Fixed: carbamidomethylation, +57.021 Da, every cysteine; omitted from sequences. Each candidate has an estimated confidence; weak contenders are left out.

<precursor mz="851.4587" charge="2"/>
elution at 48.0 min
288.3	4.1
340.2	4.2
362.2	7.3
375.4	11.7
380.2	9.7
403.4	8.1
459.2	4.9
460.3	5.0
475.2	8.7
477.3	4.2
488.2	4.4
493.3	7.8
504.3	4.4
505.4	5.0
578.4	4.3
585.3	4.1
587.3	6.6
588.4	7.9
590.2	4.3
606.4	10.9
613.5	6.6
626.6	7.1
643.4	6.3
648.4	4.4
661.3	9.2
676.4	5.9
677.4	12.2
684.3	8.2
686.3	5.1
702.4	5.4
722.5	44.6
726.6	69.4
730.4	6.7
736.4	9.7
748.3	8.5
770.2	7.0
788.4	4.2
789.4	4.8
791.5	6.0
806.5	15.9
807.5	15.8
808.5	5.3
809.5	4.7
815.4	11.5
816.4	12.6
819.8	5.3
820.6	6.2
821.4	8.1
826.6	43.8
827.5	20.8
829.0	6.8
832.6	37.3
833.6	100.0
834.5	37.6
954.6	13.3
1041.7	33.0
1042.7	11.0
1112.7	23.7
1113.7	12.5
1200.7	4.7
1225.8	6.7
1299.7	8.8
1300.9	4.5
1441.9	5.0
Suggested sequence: YSPELASKPQVVAANK (confident)
Molecular formula: C76H124N20O24; Theoretical neutral mass: 1700.9097 Da; Precursor error: -4.0 ppm; Matched intensity: 39%; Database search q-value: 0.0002; Species: Myxococcus xanthus; Measured neutral mass: 1700.903 Da
Assigned peaks: 403.4: y4, 826.6: y8, 954.6: y9, 1041.7: y10, 1112.7: y11, 1225.8: y12, 613.5: y12(2+), 726.6: y14(2+), 477.3: b4, 590.2: b5, 661.3: b6, 748.3: b7, 1200.7: b11, 1299.7: b12, 1441.9: b14, 459.2: b4-18, 643.4: b6-18, 730.4: b7-18, 827.5: y8 M+1, 1042.7: y10 M+1, 1113.7: y11 M+1, 1300.9: b12 M+1

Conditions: The sample was taken from Myxococcus xanthus DK 1622. Sample details: strain: DK1622; material: colony cells from interaction zone; medium: CTT agar (1.5%); pairing: wild type with wild type (non-boundary); genotype: wild type. Proteins were digested with trypsin. Acquired on LTQ Orbitrap Velos with CID. Expect fragment mass errors of up to 0.5 m/z.